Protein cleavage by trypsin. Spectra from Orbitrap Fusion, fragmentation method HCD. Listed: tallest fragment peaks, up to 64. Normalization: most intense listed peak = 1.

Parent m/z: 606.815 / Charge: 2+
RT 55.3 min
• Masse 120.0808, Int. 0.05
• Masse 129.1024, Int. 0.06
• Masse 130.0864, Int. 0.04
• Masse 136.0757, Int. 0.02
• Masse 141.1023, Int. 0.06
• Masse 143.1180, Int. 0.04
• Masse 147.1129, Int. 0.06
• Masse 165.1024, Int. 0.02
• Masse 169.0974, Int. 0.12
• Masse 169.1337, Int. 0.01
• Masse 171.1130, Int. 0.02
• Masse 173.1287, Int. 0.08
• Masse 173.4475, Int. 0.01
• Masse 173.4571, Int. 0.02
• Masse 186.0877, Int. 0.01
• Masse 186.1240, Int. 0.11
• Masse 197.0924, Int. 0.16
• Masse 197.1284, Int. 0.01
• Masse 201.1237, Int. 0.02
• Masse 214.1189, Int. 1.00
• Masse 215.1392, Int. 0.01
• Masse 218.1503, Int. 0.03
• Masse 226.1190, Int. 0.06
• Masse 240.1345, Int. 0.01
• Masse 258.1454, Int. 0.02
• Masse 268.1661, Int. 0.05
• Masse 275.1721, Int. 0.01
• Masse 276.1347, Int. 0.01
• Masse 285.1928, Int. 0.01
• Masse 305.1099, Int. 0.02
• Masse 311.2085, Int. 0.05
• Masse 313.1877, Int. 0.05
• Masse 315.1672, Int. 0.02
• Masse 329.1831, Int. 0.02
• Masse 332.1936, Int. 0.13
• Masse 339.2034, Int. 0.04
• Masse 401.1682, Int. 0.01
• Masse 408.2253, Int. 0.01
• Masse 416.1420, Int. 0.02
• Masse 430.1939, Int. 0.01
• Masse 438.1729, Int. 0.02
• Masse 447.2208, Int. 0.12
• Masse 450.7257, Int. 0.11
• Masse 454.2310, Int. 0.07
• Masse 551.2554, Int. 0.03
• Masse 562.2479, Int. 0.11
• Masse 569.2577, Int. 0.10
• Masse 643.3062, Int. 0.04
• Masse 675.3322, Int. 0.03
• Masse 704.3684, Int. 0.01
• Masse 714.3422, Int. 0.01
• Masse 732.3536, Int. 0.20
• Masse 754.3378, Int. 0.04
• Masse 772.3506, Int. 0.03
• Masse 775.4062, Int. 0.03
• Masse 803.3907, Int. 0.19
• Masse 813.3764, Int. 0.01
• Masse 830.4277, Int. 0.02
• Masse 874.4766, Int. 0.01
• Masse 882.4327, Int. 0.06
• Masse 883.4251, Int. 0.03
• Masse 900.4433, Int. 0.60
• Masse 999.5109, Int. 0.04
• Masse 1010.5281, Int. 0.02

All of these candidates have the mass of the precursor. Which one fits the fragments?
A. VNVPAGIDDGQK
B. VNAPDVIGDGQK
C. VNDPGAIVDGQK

Result: A, VNVPAGIDDGQK.

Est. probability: 99%
Interpreted peaks:
  129.1024 y1-H2O
  130.0864 y1-NH3
  141.1023 PA-CO internal
  143.1180 GI-CO internal
  147.1129 y1
  169.0974 PA internal
  169.1337 VP-CO internal
  171.1130 GI internal
  186.0877 GQ internal
  186.1240 a2
  197.0924 b2-NH3
  197.1284 VP internal
  214.1189 b2
  226.1190 PAG internal
  258.1454 y2-NH3
  268.1661 VPA internal
  275.1721 y2
  285.1928 a3
  313.1877 b3
  315.1672 y3-NH3
  332.1936 y3
  339.2034 PAGI internal
  401.1682 GIDD internal
  416.1420 DDGQ internal
  430.1939 y4-NH3
  447.2208 y4
  450.7257 y9^2
  454.2310 PAGID internal
  562.2479 y5
  569.2577 PAGIDD internal
  675.3322 y6
  714.3422 y7-H2O
  732.3536 y7
  803.3907 y8
  882.4327 y9-H2O
  883.4251 y9-NH3
  900.4433 y9
  999.5109 y10